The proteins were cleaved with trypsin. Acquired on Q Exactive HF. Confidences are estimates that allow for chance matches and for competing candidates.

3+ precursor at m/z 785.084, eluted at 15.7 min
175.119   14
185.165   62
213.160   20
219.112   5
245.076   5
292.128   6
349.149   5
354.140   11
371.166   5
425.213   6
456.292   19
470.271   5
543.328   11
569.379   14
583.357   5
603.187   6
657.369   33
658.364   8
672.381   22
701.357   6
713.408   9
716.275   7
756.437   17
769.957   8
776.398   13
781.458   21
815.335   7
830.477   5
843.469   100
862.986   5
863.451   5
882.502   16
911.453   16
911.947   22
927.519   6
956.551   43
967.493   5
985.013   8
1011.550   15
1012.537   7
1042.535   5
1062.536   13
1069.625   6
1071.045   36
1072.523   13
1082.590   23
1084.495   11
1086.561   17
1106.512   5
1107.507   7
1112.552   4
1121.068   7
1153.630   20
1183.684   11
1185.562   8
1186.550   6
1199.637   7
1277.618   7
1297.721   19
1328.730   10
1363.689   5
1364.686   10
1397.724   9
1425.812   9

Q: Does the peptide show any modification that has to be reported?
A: No, none to report.

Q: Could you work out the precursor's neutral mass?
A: Subtract 1.00728 from the m/z and multiply the result by 3: 2352.230 Da.

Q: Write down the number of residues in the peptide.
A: It contains 22 residues.

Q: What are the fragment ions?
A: 843.469 -> y8, 185.165 -> a2, 956.551 -> y9, 1071.045 -> y20(2+), 657.369 -> y6, 213.160 -> b2, 1297.721 -> y12, 456.292 -> y4, 756.437 -> y7, 175.119 -> y1, 1062.536 -> y20-17(2+), 543.328 -> y5, 1183.684 -> y11, 713.408 -> y13(2+), 1425.812 -> y13, 985.013 -> y18(2+), 769.957 -> y14(2+), 815.335 -> b8, 1069.625 -> y10, 245.076 -> internal DE, 862.986 -> y16(2+), 470.271 -> y9-17(2+), 1042.535 -> y19(2+)

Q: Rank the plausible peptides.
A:
  IVGDDEADIKNNLISVNSPIAR, probability 99%